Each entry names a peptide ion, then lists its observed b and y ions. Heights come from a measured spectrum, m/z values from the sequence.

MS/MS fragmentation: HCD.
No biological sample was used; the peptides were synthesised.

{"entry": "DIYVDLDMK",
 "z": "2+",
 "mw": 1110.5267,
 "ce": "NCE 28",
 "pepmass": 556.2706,
 "m_z": [147.113, 229.118, 278.153, 392.182, 393.180, 442.215, 491.250, 506.264, 606.277, 621.291, 720.360, 883.423],
 "i": [4.0, 27.0, 10.0, 10.0, 5.0, 9.0, 2.0, 6.0, 6.0, 32.0, 35.0, 100.0],
 "ion": ["y1", "b2", "y2", "b3", "y3", "y7++", "b4", "y4", "b5", "y5", "y6", "y7"]}

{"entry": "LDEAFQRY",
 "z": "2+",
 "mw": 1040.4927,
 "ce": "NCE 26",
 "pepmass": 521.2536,
 "m_z": [182.081, 229.118, 307.158, 338.182, 358.161, 407.198, 429.198, 430.717, 464.712, 466.241, 576.266, 613.309, 684.346, 704.325, 813.389, 860.426, 928.416],
 "i": [8.0, 97.0, 4.0, 24.0, 38.0, 7.0, 22.0, 9.0, 3.0, 47.0, 4.0, 99.0, 75.0, 2.0, 100.0, 5.0, 69.0],
 "ion": ["y1", "b2", "y4++", "y2", "b3", "y6++", "b4", "b7++", "y7++", "y3", "b5", "y4", "y5", "b6", "y6", "b7", "y7"]}

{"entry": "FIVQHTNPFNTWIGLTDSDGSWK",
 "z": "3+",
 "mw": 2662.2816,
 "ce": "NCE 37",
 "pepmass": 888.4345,
 "m_z": [147.113, 261.160, 333.192, 360.228, 420.224, 420.722, 469.248, 477.246, 488.287, 592.273, 599.804, 625.346, 650.328, 679.305, 726.393, 794.332, 840.436, 895.379, 937.489, 1008.463, 1065.485, 1084.557, 1178.569, 1198.600, 1299.648, 1364.648, 1465.696],
 "i": [18.0, 41.0, 39.0, 7.0, 17.0, 12.0, 10.0, 70.0, 6.0, 21.0, 5.0, 17.0, 8.0, 53.0, 23.0, 31.0, 60.0, 41.0, 9.0, 17.0, 100.0, 18.0, 28.0, 15.0, 9.0, 6.0, 2.0],
 "ion": ["y1", "b2", "y2", "b3", "y3", "b7++", "b8++", "y4", "b4", "y5", "b10++", "b5", "b11++", "y6", "b6", "y7", "b7", "y8", "b8", "y9", "y10", "b9", "y11", "b10", "b11", "y12", "y13"]}

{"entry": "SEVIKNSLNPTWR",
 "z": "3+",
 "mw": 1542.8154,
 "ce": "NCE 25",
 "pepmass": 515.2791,
 "m_z": [175.119, 217.082, 280.153, 316.150, 337.174, 361.198, 379.706, 429.234, 462.246, 493.269, 558.301, 559.299, 614.844, 664.378, 673.342, 728.899, 758.404, 786.426, 871.488, 873.458, 985.531, 987.501, 1115.596],
 "i": [2.0, 59.0, 31.0, 19.0, 7.0, 4.0, 6.0, 5.0, 6.0, 3.0, 25.0, 100.0, 36.0, 73.0, 56.0, 2.0, 27.0, 1.0, 13.0, 3.0, 6.0, 9.0, 1.0],
 "ion": ["y1", "b2", "y4++", "b3", "y5++", "y2", "b7++", "b4", "y3", "b9++", "y9++", "y4", "y10++", "y11++", "y5", "y12++", "b7", "y6", "b8", "y7", "b9", "y8", "y9"]}

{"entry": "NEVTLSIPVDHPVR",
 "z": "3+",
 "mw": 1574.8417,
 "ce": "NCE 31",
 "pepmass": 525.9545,
 "m_z": [175.119, 244.093, 254.653, 343.161, 361.701, 371.240, 410.227, 444.209, 466.769, 508.299, 510.285, 566.827, 617.351, 623.326, 666.885, 722.394, 819.447, 932.531, 1019.563, 1132.647],
 "i": [3.0, 56.0, 2.0, 22.0, 2.0, 12.0, 88.0, 4.0, 10.0, 32.0, 9.0, 8.0, 10.0, 9.0, 3.0, 5.0, 100.0, 5.0, 13.0, 2.0],
 "ion": ["y1", "b2", "y4++", "b3", "y6++", "y3", "y7++", "b4", "y8++", "y4", "y9++", "y10++", "y11++", "y5", "y12++", "y6", "y7", "y8", "y9", "y10"]}

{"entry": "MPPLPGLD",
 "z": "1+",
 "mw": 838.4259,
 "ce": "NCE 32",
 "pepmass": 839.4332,
 "m_z": [229.101, 247.129, 304.150, 326.153, 401.203, 439.237, 514.287, 536.290, 611.340, 706.396, 708.393],
 "i": [17.0, 5.0, 5.0, 73.0, 100.0, 44.0, 4.0, 5.0, 9.0, 7.0, 55.0],
 "ion": ["b2", "y2", "y3", "b3", "y4", "b4", "y5", "b5", "y6", "b7", "y7"]}

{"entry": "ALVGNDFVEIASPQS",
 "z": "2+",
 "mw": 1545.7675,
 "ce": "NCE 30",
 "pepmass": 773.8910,
 "m_z": [185.128, 234.108, 284.197, 331.161, 341.218, 418.193, 489.230, 570.288, 602.314, 731.357, 816.425, 945.468, 1058.552, 1129.589],
 "i": [11.0, 9.0, 8.0, 100.0, 3.0, 24.0, 2.0, 4.0, 4.0, 2.0, 4.0, 9.0, 5.0, 2.0],
 "ion": ["b2", "y2", "b3", "y3", "b4", "y4", "y5", "b6", "y6", "y7", "b8", "b9", "b10", "b11"]}

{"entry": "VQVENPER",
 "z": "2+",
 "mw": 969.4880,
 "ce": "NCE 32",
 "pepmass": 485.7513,
 "m_z": [175.119, 228.134, 327.203, 401.214, 436.217, 515.257, 644.300, 743.368, 871.427],
 "i": [8.0, 44.0, 3.0, 15.0, 1.0, 20.0, 36.0, 100.0, 7.0],
 "ion": ["y1", "b2", "b3", "y3", "y7++", "y4", "y5", "y6", "y7"]}

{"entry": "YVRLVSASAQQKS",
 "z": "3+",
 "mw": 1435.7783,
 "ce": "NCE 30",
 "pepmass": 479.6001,
 "m_z": [106.050, 234.145, 316.200, 324.669, 359.716, 362.203, 419.240, 490.262, 532.324, 561.299, 587.831, 631.393, 637.365, 648.331, 718.425, 789.462, 806.400, 876.494, 947.531],
 "i": [10.0, 40.0, 10.0, 10.0, 10.0, 30.0, 20.0, 60.0, 60.0, 70.0, 30.0, 80.0, 20.0, 100.0, 80.0, 70.0, 40.0, 30.0, 10.0],
 "ion": ["y1", "y2", "b5++", "y6++", "b6++", "y3", "b3", "y4", "b4", "y5", "y11++", "b5", "y12++", "y6", "b6", "b7", "y8", "b8", "b9"]}

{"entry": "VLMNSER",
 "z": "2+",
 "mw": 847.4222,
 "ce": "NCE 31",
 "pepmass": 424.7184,
 "m_z": [175.119, 213.160, 304.162, 391.194, 505.237, 636.277, 749.361],
 "i": [16.0, 17.0, 1.0, 5.0, 28.0, 100.0, 27.0],
 "ion": ["y1", "b2", "y2", "y3", "y4", "y5", "y6"]}

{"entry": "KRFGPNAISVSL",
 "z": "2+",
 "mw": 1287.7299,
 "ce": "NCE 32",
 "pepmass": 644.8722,
 "m_z": [132.102, 219.134, 285.203, 318.202, 350.698, 386.217, 405.234, 432.272, 442.759, 486.275, 489.293, 535.809, 579.325, 700.389, 771.426, 884.510, 971.542, 1070.611, 1157.643, 1160.642],
 "i": [19.0, 100.0, 6.0, 7.0, 3.0, 39.0, 5.0, 2.0, 29.0, 57.0, 4.0, 33.0, 23.0, 11.0, 45.0, 63.0, 35.0, 37.0, 4.0, 3.0],
 "ion": ["y1", "y2", "b2", "y3", "b6++", "b7++", "y4", "b3", "b8++", "b9++", "b4", "b10++", "b11++", "b6", "b7", "b8", "b9", "b10", "b11", "y11"]}

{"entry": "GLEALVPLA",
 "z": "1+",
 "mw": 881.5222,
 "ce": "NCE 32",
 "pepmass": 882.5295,
 "m_z": [171.113, 203.139, 300.155, 300.192, 371.193, 484.277, 583.345, 680.398],
 "i": [24.0, 6.0, 25.0, 70.0, 100.0, 79.0, 17.0, 3.0],
 "ion": ["b2", "y2", "b3", "y3", "b4", "b5", "b6", "b7"]}

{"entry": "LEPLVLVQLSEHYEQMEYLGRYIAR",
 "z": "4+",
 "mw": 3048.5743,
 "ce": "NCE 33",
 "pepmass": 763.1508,
 "m_z": [175.119, 243.134, 368.217, 506.290, 552.339, 610.298, 636.332, 682.323, 700.361, 720.018, 762.704, 764.882, 795.727, 833.421, 846.414, 866.444, 904.139, 914.944, 936.490, 979.465, 1011.573, 1022.981, 1079.523, 1143.552, 1193.086, 1249.628, 1299.163, 1438.239],
 "i": [27.7, 51.8, 4.8, 18.1, 4.8, 9.6, 3.6, 10.8, 18.1, 19.3, 13.3, 15.7, 42.2, 43.4, 38.5, 48.2, 8.4, 53.0, 8.4, 28.9, 6.0, 100.0, 66.3, 60.3, 48.2, 33.7, 16.9, 3.6],
 "ion": ["y1", "b2", "y6++", "y8++", "b5", "y14+++", "y10++", "y16+++", "y11++", "y17+++", "y18+++", "y12++", "y19+++", "y20+++", "y13++", "y21+++", "y22+++", "y14++", "y23+++", "y15++", "y8", "y16++", "y17++", "y18++", "y19++", "y20++", "y21++", "b24++"]}